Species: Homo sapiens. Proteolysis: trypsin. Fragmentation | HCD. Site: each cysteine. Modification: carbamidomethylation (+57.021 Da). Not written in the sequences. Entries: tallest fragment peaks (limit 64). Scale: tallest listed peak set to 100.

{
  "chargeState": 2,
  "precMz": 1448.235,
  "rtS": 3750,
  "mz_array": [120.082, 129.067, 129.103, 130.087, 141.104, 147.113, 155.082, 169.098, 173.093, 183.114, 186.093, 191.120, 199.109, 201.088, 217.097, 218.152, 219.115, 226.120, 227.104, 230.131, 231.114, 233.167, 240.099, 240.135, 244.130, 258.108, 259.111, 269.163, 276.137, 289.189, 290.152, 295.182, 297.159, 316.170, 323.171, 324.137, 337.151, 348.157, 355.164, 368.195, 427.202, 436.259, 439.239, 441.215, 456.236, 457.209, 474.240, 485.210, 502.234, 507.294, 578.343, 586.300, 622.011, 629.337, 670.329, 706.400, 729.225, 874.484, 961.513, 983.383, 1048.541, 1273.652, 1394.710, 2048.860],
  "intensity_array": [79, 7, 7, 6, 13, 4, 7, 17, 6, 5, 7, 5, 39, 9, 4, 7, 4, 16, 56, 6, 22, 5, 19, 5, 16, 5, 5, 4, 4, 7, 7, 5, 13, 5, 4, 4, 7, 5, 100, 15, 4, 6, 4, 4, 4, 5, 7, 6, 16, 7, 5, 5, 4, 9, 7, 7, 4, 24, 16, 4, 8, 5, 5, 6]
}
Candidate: PEQFSVAEFLAVTAEDLSSPAGAAAFAAK (good, 90%)
Chemical formula: C131H199N31O43; Monoisotopic mass: 2894.4338 Da; Bond coverage: 13 of 28; Protein match: Arf-GAP with SH3 domain, ANK repeat and PH domain-containing protein 3 (ASAP3, Q8TDY4); Residues: 2-30; Species: Homo sapiens; Measured neutral mass: 2894.455 Da; Order taken from the database: P1-E2, S5-L17, P20-A21, G22-A23
Ions assigned:
- Imm-F, 120.08
- int AG, 129.07
- y1-H2O, 129.10
- y1-NH3, 130.09
- int PA-CO, 141.10
- y1, 147.11
- int TA-H2O, 155.08
- int PA, 169.10
- int TA, 173.09
- int AF-CO, 191.12
- a2, 199.11
- int AE, 201.09
- y2, 218.15
- int AF, 219.12
- int PAG, 226.12
- b2, 227.10
- int EQ-H2O, 240.10
- int EQ, 258.11
- int QF, 276.14
- y3, 289.19
- int AAF, 290.15
- int PAGA, 297.16
- b3-H2O, 337.15
- int AEF, 348.16
- b3, 355.16
- int PAGAA, 368.20
- y4, 436.26
- a4, 474.24
- b4-NH3, 485.21
- b4, 502.23
- y5, 507.29
- y6, 578.34
- b6-H2O, 670.33
- y8, 706.40
- y10, 874.48
- y11, 961.51
- y12, 1048.54